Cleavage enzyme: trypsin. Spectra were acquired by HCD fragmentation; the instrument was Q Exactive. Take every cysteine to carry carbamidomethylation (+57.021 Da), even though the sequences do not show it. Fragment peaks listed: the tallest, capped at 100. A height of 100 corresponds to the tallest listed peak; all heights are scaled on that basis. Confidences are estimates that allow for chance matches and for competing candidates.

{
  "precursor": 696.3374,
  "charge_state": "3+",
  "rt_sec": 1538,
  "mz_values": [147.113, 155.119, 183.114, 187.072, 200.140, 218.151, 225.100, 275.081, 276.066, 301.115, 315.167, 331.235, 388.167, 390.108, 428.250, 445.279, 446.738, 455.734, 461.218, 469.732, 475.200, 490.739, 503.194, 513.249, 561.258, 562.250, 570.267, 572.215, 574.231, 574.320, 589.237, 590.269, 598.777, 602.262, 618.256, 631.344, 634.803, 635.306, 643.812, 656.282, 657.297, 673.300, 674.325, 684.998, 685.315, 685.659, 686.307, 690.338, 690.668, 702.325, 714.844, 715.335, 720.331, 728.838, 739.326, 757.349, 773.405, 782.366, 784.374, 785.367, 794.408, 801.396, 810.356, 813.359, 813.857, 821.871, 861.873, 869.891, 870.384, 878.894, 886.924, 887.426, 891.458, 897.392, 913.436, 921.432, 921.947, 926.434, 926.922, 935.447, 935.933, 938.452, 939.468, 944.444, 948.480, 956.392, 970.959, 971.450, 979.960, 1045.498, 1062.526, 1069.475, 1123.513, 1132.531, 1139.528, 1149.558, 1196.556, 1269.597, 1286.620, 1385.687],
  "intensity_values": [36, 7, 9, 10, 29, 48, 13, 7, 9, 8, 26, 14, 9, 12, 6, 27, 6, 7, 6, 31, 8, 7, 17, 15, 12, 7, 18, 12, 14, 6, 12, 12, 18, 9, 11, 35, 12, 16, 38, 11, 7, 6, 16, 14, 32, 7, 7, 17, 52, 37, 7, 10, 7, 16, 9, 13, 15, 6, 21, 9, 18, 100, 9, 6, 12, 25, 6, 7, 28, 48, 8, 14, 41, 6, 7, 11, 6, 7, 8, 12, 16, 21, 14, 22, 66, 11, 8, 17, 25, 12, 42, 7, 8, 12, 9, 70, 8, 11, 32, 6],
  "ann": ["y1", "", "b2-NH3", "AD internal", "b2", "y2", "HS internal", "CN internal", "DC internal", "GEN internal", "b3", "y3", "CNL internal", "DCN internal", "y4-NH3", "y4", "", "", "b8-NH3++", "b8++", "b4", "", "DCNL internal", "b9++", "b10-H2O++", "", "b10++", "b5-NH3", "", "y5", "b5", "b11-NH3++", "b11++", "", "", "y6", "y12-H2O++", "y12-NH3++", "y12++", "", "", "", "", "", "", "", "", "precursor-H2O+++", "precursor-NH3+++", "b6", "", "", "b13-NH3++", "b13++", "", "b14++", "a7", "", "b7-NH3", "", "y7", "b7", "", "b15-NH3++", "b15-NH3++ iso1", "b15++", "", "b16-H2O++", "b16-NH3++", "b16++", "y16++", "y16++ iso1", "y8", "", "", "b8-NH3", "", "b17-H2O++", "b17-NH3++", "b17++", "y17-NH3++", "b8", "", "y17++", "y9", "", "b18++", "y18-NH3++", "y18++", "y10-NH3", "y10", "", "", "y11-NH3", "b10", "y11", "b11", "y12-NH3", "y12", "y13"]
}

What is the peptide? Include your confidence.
{"KADCNLVHSNGPYGENLAK": "very strong, 99%"}